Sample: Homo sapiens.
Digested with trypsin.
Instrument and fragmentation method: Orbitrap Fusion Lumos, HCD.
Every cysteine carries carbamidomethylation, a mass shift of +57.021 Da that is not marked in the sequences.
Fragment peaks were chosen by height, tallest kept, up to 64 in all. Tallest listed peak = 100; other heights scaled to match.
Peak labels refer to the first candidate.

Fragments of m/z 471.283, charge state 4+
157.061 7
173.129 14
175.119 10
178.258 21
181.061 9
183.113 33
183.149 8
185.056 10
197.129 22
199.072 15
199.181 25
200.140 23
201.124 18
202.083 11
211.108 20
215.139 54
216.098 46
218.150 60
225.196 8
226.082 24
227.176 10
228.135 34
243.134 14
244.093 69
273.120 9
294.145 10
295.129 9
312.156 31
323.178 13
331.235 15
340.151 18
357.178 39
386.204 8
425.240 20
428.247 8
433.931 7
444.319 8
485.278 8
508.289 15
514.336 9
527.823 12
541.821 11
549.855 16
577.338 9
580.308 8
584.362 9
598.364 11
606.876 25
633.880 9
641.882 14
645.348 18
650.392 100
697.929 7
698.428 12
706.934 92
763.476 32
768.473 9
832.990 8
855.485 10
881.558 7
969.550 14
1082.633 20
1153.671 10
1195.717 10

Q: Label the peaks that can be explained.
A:
  218.150 y2 +AK
  331.235 y3 +I
  444.319 y4 +I
  514.336 y9++
  549.855 y10++ +A
  606.876 y11++ +N
  650.392 y12++ +S
  433.931 y12+++
  706.934 y13++ +L
  763.476 y14++ +I
  228.135 b2 +IN
  357.178 b3 +E
  832.990 b15++
  201.124 y2-NH3
  768.473 y7-H2O
  1195.717 y11-NH3
  598.364 y11-NH3++
  641.882 y12-NH3++
  697.929 y13-H2O++
  698.428 y13-NH3++
  211.108 b2-NH3
  340.151 b3-NH3
  200.140 a2
  199.181 int. IL-CO
  202.083 int. SN
  215.139 int. EI-CO
  216.098 int. NE-CO
  226.082 int. NE-H2O
  227.176 int. IL
  243.134 int. EI
  244.093 int. NE
  273.120 int. SNA
  386.204 int. LSNA

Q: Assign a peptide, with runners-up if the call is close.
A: INEILSNALKRGEIIAK (99%)

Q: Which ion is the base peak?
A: That's y12++ at m/z 650.392, in other words the last 12 residues (SNALKRGEIIAK), charge 2+.

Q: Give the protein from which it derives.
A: Heterogeneous nuclear ribonucleoprotein M (HNRNPM, P52272), residues 372 to 388.

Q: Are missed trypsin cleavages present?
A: Missed after K10 and R11; count 2.

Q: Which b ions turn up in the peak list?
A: b2, b3 and b15.